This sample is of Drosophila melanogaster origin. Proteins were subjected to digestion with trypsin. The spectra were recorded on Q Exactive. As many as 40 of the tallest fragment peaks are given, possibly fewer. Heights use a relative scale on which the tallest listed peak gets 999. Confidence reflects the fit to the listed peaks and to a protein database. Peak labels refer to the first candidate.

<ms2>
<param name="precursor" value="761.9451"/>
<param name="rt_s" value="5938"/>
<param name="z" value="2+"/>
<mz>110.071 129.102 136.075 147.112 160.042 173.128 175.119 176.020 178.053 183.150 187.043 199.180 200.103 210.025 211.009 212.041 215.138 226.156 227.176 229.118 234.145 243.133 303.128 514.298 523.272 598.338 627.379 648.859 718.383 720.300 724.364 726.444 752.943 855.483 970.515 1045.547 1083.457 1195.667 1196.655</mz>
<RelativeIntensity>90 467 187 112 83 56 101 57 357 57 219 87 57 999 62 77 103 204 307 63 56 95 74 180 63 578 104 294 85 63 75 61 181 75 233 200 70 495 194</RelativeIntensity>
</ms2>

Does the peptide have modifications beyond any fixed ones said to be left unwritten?
Nope.

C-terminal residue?
Arginine [R].

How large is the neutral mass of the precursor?
1521.876 Da, the result of (m/z minus 1.00728) times 2.

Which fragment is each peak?
y_1 175.119
y_4 514.298
y_5 627.379
y_6 726.444
y_7 855.483
y_8 970.515
y_10 1195.667
y_10++ 598.338
y_11++ 648.859
b_2 227.176
a_2 199.180
parent-H2O++ 752.943

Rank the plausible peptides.
LLTPKDEVLPIER
Confidence: very strong

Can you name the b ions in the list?
b2.